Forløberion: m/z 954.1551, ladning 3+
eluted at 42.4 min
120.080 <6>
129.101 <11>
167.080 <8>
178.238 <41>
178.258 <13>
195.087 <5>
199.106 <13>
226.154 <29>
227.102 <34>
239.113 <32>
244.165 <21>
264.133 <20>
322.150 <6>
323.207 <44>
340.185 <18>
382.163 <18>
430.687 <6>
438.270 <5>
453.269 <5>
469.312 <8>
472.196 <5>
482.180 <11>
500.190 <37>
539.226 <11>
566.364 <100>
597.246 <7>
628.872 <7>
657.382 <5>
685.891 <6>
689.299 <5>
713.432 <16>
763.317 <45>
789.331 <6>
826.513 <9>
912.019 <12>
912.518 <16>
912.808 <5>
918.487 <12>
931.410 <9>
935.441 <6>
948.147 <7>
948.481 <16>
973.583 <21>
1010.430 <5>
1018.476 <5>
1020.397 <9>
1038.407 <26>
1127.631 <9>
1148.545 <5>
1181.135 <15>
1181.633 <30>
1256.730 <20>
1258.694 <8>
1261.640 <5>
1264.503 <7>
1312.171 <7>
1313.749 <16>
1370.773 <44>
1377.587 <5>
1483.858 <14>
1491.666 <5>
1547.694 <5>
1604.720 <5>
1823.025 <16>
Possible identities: {"THTC[Carbamidomethyl]PP[Oxidation]C[Carbamidomethyl]PAPELLGGPSVFLFPPKPK": "doubtful", "THTC[Carbamidomethyl]PPC[Carbamidomethyl]P[Oxidation]APELLGGPSVFLFPPKPK": "doubtful", "THTC[Carbamidomethyl]P[Oxidation]PC[Carbamidomethyl]PAPELLGGPSVFLFPPKPK": "doubtful"}
These differ only in where the modification sits.
Annotation under the best match:
566.364: y5
1370.773: y13
323.207: int PPK
500.190: b4
227.102: int PE
239.113: b2
1181.633: y22++ M+1
226.154: y2-H2O
1038.407: b9
244.165: y2
973.583: y8
1256.730: y11
340.185: int PEL
948.481: parent-NH3+++
1823.025: y17
1313.749: y12
713.432: y6
912.518: y17++ M+1
1181.135: y22++
1483.858: y14
199.106: int PE-CO
912.019: y17++
129.101: y1-H2O
539.226: int PP[Oxidation]C[Carbamidomethyl]PA
482.180: b4-H2O
1020.397: b9-H2O
826.513: y7
469.312: y4
1264.503: b11
948.147: parent-H2O+++
597.246: b5
628.872: y11++
120.080: imm F
935.441: b18-H2O++
685.891: y13++
322.150: b3-H2O
657.382: y12++
453.269: int PELL
1377.587: b12
689.299: b12++
1604.720: b15
472.196: a4
1547.694: b14

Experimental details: Experimental condition: organism: Homo sapiens; material: blood plasma, purified IgG; clinical group: prostate carcinoma; extract: HILIC N-glycopeptide enrichment. Proteins were subjected to digestion with trypsin. Data were collected with HCD fragmentation on Orbitrap Fusion Lumos.